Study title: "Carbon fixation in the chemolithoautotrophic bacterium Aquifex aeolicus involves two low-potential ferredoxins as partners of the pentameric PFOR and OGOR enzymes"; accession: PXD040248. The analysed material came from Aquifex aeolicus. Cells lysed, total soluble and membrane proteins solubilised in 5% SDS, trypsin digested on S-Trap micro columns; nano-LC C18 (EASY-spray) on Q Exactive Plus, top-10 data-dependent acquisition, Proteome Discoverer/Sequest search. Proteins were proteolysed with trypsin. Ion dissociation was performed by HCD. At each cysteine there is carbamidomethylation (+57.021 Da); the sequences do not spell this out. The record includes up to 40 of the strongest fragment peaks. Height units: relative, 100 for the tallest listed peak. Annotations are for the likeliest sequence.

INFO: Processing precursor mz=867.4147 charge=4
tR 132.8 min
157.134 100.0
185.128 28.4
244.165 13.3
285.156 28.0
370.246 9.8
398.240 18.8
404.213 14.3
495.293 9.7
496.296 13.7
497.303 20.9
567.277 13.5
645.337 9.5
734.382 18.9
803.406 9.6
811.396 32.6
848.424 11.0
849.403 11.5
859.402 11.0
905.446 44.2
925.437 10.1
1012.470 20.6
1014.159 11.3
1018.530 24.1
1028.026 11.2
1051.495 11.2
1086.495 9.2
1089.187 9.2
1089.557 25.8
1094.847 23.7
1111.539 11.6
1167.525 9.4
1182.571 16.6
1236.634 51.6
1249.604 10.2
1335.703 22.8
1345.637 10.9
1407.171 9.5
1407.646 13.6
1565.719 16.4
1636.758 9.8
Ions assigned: 157.134 a2+; 185.128 b2+; 404.213 y4+; 567.277 y5+; 811.396 y7+; 925.437 y8+; 1012.470 y9+; 1014.159 y30+++; 1094.847 y33+++; 1111.539 y10+; 1167.525 y22++; 1182.571 y11+; 1345.637 y12+; 1407.171 y27++; 1565.719 y14+; 1636.758 y15+
Best candidate: AIGGQGAVSAAHIMATAADHAGYYAVSNPFYGAEK
ID confidence: 0.90
Mods: none
Formula: C154H228N42O48S
Calculated mass: 3465.6412 Da
Mass error: -3.3 ppm
Intensity explained: 45%
Bonds covered: 14 of 34
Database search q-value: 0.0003
Protein match: Ferredoxin oxidoreductase gamma subunit (forG1, O67256)
Measured neutral mass: 3465.630 Da
Cleavage: one end was not made by the enzyme